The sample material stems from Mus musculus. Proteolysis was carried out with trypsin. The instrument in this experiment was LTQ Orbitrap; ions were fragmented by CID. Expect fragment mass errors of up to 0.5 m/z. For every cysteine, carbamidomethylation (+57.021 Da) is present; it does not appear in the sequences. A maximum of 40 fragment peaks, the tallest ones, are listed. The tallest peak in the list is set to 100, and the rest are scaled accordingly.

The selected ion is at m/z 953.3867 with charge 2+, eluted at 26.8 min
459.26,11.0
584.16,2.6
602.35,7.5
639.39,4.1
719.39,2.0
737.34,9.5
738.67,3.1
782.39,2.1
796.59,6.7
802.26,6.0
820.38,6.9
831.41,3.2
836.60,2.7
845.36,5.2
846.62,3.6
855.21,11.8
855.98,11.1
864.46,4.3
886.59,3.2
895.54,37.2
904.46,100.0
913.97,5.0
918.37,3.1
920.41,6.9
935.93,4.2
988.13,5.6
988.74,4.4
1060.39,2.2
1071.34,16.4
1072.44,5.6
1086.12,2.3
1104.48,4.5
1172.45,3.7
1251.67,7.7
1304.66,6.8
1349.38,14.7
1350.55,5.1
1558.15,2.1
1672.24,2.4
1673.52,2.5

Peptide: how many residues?
Residue count: 18.

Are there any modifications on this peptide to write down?
Yes: phosphorylation on T11 and phosphorylation on T13.

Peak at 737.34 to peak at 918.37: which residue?
A gap of 181.03 fits threonine (T) with phosphorylation, residue mass 181.01.

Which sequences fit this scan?
TDRGGDSIGET(ph)PT(ph)PGASK [0.98]

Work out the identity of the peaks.
459.26 [y5], 584.16 [b6-H2O], 602.35 [b6], 639.39 [y7-H3PO4], 719.39 [y7-H2O], 737.34 [y7], 796.59 [y16-H3PO4++], 802.26 [b8], 820.38 [y8-H3PO4], 845.36 [y16++], 904.46 [precursor-H3PO4++], 918.37 [y8], 1071.34 [b11-H3PO4], 1072.44 [b11-H3PO4 M+1], 1104.48 [y10], 1304.66 [y12], 1349.38 [b13-H3PO4], 1350.55 [b13-H3PO4 M+1]

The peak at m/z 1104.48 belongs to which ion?
Ion: y10. m/z: 1104.48. Corresponds to the last 10 residues (GETPTPGASK), charge 1+.